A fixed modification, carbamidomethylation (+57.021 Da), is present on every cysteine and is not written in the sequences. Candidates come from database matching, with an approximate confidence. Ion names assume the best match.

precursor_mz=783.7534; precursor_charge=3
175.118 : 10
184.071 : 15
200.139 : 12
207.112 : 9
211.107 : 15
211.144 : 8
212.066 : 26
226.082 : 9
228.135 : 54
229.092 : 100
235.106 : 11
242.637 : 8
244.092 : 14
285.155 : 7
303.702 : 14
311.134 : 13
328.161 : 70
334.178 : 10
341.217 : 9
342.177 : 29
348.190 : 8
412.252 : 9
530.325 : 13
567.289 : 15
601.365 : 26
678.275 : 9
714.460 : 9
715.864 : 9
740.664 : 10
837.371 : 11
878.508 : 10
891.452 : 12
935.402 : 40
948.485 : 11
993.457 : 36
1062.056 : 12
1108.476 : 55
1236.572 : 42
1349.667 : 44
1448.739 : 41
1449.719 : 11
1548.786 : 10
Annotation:
* 175.118 = y1 +R
* 837.371 = y6
* 993.457 = y8 +GV
* 1108.476 = y9 +D
* 1236.572 = y10 +K
* 1349.667 = y11 +L
* 1448.739 = y12 +V
* 891.452 = y15++ +AYV
* 228.135 = b2 +VQ
* 342.177 = b3 +N
* 715.864 = y12-H2O++
* 211.107 = b2-NH3
* 200.139 = a2
* 207.112 = internal-AY-CO
* 235.106 = internal-AY
* 334.178 = internal-AYV
* 341.217 = internal-NLL
* 348.190 = internal-LAY
* 412.252 = internal-NLLA
Leading candidate: VQNLLAYVVLKDGVEEQFER
Probability: 99%
Other possibilities: none close
Modified residues: none
Chemical formula: C106H169N27O33
Calculated mass: 2348.2376 Da
Precursor error: +0.3 ppm
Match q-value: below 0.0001
Protein: D-alanine--D-alanyl carrier protein ligase (dltA, Q53526)
Location: 446-465
Taxon: Streptococcus mutans
Order not fixed by the main ion series: V1-Q2, A6-V8, G13-V14, E15-E19

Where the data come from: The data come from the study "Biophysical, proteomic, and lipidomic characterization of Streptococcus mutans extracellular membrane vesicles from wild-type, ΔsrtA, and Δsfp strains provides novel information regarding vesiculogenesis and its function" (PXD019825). Sampled organism(s): Streptococcus mutans serotype C. Conditions of this sample: material: cytoplasmic membrane; medium: Terleckyj defined medium; genotype: srtA deletion. Enzyme used for proteolysis: trypsin. Source instrument: Q Exactive HF.